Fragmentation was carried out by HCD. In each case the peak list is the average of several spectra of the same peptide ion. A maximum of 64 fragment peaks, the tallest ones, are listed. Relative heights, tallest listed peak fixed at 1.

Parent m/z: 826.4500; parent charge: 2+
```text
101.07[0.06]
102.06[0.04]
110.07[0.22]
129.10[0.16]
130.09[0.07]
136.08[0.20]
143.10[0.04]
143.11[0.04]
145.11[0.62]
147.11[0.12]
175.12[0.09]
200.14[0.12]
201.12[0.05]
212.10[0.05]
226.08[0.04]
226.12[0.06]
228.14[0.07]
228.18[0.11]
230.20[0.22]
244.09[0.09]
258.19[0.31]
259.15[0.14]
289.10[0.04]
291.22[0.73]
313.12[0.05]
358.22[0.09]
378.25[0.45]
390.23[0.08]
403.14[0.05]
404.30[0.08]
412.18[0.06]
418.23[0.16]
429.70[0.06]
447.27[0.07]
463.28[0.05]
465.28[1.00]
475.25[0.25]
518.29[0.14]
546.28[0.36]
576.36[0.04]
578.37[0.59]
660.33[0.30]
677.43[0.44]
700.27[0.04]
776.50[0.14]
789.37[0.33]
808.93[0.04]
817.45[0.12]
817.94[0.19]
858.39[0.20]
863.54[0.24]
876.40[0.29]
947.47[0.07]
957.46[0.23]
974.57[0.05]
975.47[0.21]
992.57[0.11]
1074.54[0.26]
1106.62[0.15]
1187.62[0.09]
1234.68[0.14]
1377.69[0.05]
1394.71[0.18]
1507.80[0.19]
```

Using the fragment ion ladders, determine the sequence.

Precursor at m/z 826.4500 and 2+, hence neutral mass 1650.885 Da.

y ladder from the C-terminus, baseline water + proton = 19.018:
y1 291.22: +272.20 = K(+144.10)
y2 378.25: +87.03 = S
y3 465.28: +87.03 = S
y4 578.37: +113.09 = L/I
y5 677.43: +99.06 = V
y6 776.50: +99.07 = V
y7 863.54: +87.04 = S
y8 992.57: +129.03 = E
y9 1106.62: +114.05 = N
y ion 1234.68: +128.06 = perhaps Q, or A + G (order unknown)
y ion 1394.71: +160.03 = perhaps C + G (order unknown)
Last y ion to whole peptide (MH+): 257.18 = L/I with the terminal +144.10

b series, read from the N-terminus, starting from a proton (1.007):
b1 258.19: +257.18 = L/I with the terminal +144.10
b ion 418.23: +160.04 = perhaps C + G (order unknown)
b ion 475.25: +57.02 = G
b ion 546.28: +71.03 = A
b ion 660.33: +114.05 = N
b ion 789.37: +129.04 = E
b ion 876.40: +87.03 = S
b ion 975.47: +99.07 = V
b ion 1074.54: +99.07 = V
b ion 1187.62: +113.08 = L/I
Taking water and the last b ion from MH+ leaves 446.26 = an open gap

Putting the steps together: (+144.10)-L<160.04>GANESVVLSSK(+144.10). This is not a full sequence. Leu and Ile weigh the same, so both are written L.

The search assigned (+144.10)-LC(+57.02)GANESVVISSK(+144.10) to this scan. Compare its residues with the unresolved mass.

C(+57.02) weighs 160.031, for the gap of 160.04.
The peptide's calculated mass is 1650.885 Da.

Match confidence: very high
What each peak is: 465.28 -> y3, 291.22 -> y1, 145.11 -> intact tag, 578.37 -> y4, 378.25 -> y2, 677.43 -> y5, 546.28 -> b4, 789.37 -> b6, 258.19 -> b1, 660.33 -> b5, 876.40 -> b7, 1074.54 -> b9, 475.25 -> b3, 863.54 -> y7, 957.46 -> b8-H2O, 230.20 -> a1, 975.47 -> b8, 858.39 -> b7-H2O, 817.94 -> parent-NH3(2+), 1394.71 -> y12, 418.23 -> b2, 1106.62 -> y9, 776.50 -> y6, 1234.68 -> y11, 518.29 -> a4, 817.45 -> parent-H2O(2+), 992.57 -> y8, 244.09 -> int. NE, 1187.62 -> b10, 390.23 -> a2, 447.27 -> y3-H2O, 947.47 -> a8, 974.57 -> y8-H2O, 403.14 -> int. C(+57.02)GAN, 201.12 -> int. IS, 1377.69 -> y12-NH3, 289.10 -> int. C(+57.02)GA, 102.06 -> E immonium, 226.08 -> int. NE-H2O